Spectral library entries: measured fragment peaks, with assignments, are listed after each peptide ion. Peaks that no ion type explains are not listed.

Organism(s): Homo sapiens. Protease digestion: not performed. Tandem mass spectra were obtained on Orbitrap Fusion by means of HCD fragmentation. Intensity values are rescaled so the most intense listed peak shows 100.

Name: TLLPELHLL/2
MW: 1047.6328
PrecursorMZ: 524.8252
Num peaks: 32
84.044 3 Imm-E-H2O
86.096 41 Imm-L/I
110.071 20 Imm-H
132.102 4 y1
183.150 2 int LP-CO
187.144 100 a2
197.129 1 b2-H2O
199.108 3 int PE-CO
211.144 1 int LP
215.139 83 b2
223.156 10 int LH-CO
227.103 10 int PE
243.134 2 int EL
245.186 2 y2
251.151 17 int LH
328.224 32 b3
340.187 9 int LPE
361.217 14 y6^2
362.183 2 int ELH-H2O
364.235 5 y3-H2O
380.193 4 int ELH
382.246 12 y3
417.759 17 y7^2
477.246 17 int PELH
495.330 5 y4
516.313 1 parent-NH3^2
590.331 21 int PELHL
624.372 3 y5
703.414 8 y6-H2O
721.425 98 y6
816.501 2 y7-H2O
834.509 42 y7
Conf.: very strong